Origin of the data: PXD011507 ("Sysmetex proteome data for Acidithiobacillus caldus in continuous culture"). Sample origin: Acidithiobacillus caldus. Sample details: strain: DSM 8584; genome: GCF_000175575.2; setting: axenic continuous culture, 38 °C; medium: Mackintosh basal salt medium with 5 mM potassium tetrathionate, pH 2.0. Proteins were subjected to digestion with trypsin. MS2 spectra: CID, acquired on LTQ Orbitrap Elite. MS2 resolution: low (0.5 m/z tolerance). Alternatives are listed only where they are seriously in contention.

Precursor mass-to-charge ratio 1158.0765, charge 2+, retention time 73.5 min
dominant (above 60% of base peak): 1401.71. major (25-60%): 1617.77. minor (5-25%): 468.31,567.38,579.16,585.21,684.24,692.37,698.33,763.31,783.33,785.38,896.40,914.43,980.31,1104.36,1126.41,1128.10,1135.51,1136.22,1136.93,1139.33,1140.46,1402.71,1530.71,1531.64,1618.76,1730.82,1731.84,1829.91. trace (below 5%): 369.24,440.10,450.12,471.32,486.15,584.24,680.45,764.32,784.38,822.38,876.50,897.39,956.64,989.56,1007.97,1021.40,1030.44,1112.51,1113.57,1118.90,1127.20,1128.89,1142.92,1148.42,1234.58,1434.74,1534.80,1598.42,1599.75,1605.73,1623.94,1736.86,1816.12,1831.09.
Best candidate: EEQVVLSEPAEDLLALEGMDK, probability 99%
Monoisotopic mass: 2314.1250 Da
Share of listed intensity explained: 68%
Cleavages seen: 12 of 20
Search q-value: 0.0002
Protein: Transcription termination/antitermination protein NusA (nusA, A0A1E7YJS0)
Residues: 424-444
Taxon: Acidithiobacillus caldus
Residues the ladder does not order: E1-V4, P9-E11, G18-K21
Fragment matches:
369.24 → b3-18
450.12 → y4
468.31 → b4-18
486.15 → b4
567.38 → b5-18
579.16 → y5
585.21 → b5
680.45 → b6-18
692.37 → y6
698.33 → b6
763.31 → y7
764.32 → y7 13C
785.38 → b7
876.50 → y8
896.40 → b8-18
914.43 → b8
989.56 → y9
1104.36 → y10
1401.71 → y13
1402.71 → y13 13C
1530.71 → y14
1531.64 → y14 13C
1534.80 → b14-18
1599.75 → y15-18
1605.73 → b15-18
1617.77 → y15
1618.76 → y15 13C
1730.82 → y16
1731.84 → y16 13C
1736.86 → b16
1829.91 → y17
1831.09 → y17 13C